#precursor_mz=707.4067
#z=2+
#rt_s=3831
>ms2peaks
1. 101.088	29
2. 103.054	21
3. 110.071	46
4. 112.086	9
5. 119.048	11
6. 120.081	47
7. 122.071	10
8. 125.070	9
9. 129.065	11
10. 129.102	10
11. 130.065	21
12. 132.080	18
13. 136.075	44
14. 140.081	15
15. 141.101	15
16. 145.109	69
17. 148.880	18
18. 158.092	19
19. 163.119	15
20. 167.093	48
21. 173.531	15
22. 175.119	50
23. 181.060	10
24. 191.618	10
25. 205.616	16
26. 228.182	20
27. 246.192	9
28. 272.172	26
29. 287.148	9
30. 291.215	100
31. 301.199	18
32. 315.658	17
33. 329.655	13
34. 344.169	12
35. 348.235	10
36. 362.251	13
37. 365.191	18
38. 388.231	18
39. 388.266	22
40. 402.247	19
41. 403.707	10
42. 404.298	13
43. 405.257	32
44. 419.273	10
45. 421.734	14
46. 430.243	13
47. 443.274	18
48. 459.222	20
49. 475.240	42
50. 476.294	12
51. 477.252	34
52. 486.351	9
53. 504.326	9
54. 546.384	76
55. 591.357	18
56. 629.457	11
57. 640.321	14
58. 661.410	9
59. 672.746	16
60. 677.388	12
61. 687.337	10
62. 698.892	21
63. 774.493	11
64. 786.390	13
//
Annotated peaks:
175.119: y1
546.384: y3
661.410: y4
774.493: y5
640.321: b4
158.092: y1-NH3
698.892: precursor-NH3^2
112.086: imm(R-NH3)
120.081: imm(F)
136.075: imm(Y)
145.109: whole tag
Best match: [iTRAQ4plex]-FANYIDK[iTRAQ4plex]VR
Confidence: 0.99
Calculated monoisotopic mass: 1412.8020 Da; Precursor mass error: -2.2 ppm; Intensity explained: 27%; Bonds covered: 4 of 8; Protein: Vimentin (VIM, P08670); Taxon: Homo sapiens; Observed mass: 1412.799 Da

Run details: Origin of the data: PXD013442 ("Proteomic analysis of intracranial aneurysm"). The sample is from Homo sapiens. Sample details: material: brain vessel tissue; groups in itraq mix: control and three intracranial aneurysm subgroups (pooled). The peptides result from digestion with trypsin. Spectra were recorded on LTQ Orbitrap using HCD fragmentation.